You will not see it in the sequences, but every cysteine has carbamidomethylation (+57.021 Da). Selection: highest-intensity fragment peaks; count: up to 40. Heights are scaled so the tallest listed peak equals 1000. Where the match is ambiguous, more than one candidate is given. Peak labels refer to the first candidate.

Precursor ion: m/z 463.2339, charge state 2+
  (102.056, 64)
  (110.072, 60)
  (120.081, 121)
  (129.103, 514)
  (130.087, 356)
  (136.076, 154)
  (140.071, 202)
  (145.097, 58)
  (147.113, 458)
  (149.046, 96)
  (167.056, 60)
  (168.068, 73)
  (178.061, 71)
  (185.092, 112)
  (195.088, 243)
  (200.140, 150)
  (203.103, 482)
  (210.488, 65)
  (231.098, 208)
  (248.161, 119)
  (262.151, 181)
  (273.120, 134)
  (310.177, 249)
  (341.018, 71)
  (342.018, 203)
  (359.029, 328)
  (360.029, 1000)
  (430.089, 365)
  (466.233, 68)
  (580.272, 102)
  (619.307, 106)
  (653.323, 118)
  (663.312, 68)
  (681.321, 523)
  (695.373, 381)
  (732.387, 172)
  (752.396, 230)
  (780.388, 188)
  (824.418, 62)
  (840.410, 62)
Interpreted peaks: 147.113 (y1) | 310.177 (y2) | 695.373 (y6) | 824.418 (y7) | 231.098 (b2) | 129.103 (y1-H2O) | 130.087 (y1-NH3) | 203.103 (a2) | 273.120 (internal TNG) | 102.056 (imm(E)) | 136.076 (imm(Y))
Best hit: TETNGIYK 98%
Calculated mass: 924.4553 Da; Error: -2.2 ppm; Matched intensity: 37%; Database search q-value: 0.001; Protein match: Cell wall binding protein cwp2 (cwp2, Q183M5); Protein positions: 143-150; Taxon: Clostridioides difficile; Precursor neutral mass: 924.453 Da

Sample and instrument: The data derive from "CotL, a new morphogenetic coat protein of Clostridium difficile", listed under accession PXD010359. In terms of species, the sample is from Clostridioides difficile 630. The sample: strain: 630; material: spores; extract: total spore proteins, urea 8 M. The digesting enzyme was trypsin. The spectra come from Q Exactive HF, and fragmentation was by HCD.